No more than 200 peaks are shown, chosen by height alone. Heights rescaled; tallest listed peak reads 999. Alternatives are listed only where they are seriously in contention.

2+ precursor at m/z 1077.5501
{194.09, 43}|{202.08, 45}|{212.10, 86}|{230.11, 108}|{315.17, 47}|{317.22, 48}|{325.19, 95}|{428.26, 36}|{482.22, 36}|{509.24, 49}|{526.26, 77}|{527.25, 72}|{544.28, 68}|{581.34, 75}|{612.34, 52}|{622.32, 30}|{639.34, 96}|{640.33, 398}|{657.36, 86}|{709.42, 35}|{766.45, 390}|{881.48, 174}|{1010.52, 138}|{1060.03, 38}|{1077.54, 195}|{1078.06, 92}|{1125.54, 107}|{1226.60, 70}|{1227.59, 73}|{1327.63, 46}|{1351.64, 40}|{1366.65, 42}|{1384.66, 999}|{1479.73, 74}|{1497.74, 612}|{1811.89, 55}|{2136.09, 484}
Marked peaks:
202.08,internal-SN
212.10,b2-H2O
230.11,b2
315.17,internal-ISN
317.22,y3
325.19,b3-H2O
526.26,b5-H2O
527.25,b5-NH3
544.28,b5
581.34,y5
639.34,b6-H2O
640.33,b6-NH3
657.36,b6
709.42,y6
766.45,y7
881.48,y8
1010.52,y9
1125.54,y10
1226.60,y11
1327.63,y12
1366.65,y13-H2O
1384.66,y13
1479.73,y14-H2O
1497.74,y14
1811.89,y17
Putative peptide: QTISNIIGTTDEN(+0.98)GKYTGLK
Estimated probability: 0.99
Runners-up: none found
Chemical formula: C92H152N24O35 | Precursor mass error: +0.2 ppm | Explained intensity: 78% | Protein: Phage tail sheath protein (HWQ14_08380, A0A7H8UCX9) | Neutral mass: 2153.086 Da

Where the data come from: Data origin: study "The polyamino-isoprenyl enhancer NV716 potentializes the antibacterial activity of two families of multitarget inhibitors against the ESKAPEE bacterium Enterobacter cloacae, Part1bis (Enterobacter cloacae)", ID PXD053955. Sample from Enterobacter cloacae. The study tests whether the membrane-permeabilizing enhancer NV716 lets oxadiazolone (OX) and cyclipostin/cyclophostin (CyC) inhibitors act on Enterobacter cloacae. It identifies their protein targets by click-chemistry activity-based protein profiling. Cultures were treated with alkyne probes iBPyneOX or CyC32yne plus NV716, or DMSO plus NV716 as the control. Biotin-clicked proteins were enriched on streptavidin and compared by label-free quantification. Experimental condition: strain: ATCC 23355; material: cell lysate; extract: streptavidin enrichment of click-labelled proteins. Protease: trypsin. Tandem mass spectra were obtained on Q Exactive Plus. Fragment m/z values are singly charged equivalents where a charge could be assigned, and as recorded otherwise.